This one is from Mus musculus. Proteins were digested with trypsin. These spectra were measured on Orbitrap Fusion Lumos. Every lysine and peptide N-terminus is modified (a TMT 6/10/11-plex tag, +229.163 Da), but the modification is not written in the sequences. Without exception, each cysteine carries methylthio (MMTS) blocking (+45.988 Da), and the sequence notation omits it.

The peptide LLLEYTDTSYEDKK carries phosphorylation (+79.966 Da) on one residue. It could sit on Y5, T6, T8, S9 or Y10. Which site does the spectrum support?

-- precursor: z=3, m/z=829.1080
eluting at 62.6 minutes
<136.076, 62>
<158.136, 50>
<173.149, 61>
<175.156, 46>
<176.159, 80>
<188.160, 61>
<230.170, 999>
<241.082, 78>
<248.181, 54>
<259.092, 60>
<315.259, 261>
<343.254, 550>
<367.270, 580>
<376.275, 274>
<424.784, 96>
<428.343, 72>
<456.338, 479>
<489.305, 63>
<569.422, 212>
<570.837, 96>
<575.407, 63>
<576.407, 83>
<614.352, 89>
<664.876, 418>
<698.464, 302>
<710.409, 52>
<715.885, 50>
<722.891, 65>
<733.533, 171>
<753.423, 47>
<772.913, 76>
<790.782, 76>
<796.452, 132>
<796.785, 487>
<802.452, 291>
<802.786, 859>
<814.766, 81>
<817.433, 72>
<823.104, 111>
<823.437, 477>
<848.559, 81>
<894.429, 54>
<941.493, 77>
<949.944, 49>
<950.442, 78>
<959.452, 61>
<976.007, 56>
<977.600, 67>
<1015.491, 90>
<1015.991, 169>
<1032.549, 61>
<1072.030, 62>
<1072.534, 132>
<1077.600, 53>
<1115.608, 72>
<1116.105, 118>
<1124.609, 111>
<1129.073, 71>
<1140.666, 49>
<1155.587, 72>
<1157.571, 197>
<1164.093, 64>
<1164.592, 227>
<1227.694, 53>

Checked against y9^2 at 772.913 and b5 at 941.493: Y5 fits, no fit for T6. The modification must be on Y5, not on T8, to fit y7^2 at 664.876, b5 at 941.493 and b7 at 1157.571. The ion evidence from y6^2 at 614.352, y7^2 at 664.876 and b7 at 1157.571 matches a modified Y5 and not a modification on S9. The peptide is LLLEY(ph)TDTSYEDKK, with the modification on Y5.

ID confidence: 99%
Peak annotations: 230.170 (whole tag), 367.270 (y2^2), 343.254 (b1), 456.338 (b2), 823.437 (prec-NH3^3), 664.876 (y7^2), 698.464 (b4), 376.275 (y1), 315.259 (a1), 569.422 (b3), 1157.571 (b7), 733.533 (y2), 1015.991 (y12^2 13C), 796.452 (prec-H3PO4^3), 1072.534 (y13^2 13C), 823.104 (prec-H2O^3), 570.837 (y5^2), 424.784 (y3^2), 1015.491 (y12^2), 614.352 (y6^2), 848.559 (y3), 950.442 (y11-NH3^2), 941.493 (b5), 772.913 (y9^2), 428.343 (a2), 977.600 (y4), 489.305 (y4^2), 136.076 (immonium Y), 1072.030 (y13^2), 894.429 (y10^2), 1227.694 (y6), 949.944 (y11-H2O^2), 1140.666 (y5)